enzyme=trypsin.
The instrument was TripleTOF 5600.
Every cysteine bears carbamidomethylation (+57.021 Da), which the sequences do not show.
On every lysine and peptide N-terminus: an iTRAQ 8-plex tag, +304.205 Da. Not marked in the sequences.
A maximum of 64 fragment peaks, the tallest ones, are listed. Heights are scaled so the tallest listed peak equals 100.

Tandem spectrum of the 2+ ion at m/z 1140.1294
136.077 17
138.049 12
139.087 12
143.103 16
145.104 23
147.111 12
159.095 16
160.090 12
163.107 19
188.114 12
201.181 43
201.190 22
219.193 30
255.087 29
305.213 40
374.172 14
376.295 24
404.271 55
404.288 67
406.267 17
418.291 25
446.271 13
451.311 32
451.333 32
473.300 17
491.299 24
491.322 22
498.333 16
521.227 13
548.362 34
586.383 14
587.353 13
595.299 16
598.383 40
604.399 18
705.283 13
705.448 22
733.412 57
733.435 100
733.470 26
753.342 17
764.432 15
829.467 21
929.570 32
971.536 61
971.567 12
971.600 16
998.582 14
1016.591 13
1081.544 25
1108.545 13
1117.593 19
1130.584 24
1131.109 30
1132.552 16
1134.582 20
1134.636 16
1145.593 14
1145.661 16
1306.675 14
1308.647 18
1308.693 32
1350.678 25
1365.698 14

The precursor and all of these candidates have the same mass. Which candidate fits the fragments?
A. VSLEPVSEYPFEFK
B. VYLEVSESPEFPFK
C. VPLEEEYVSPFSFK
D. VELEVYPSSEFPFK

Best fit: A

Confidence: 99%
Fragment annotation: 451.311 [y1]; 598.383 [y2]; 971.536 [y5]; 1134.636 [y6]; 1350.678 [y8]; 404.288 [b1]; 491.322 [b2]; 604.399 [b3]; 733.435 [b4]; 929.570 [b6]; 1016.591 [b7]; 1308.693 [b9]; 1117.593 [y6-NH3]; 473.300 [b2-H2O]; 586.383 [b3-H2O]; 998.582 [b7-H2O]; 1131.109 [prec-H2O²⁺]; 374.172 [internal-PFE]; 136.077 [immonium Y]; 305.213 [whole tag]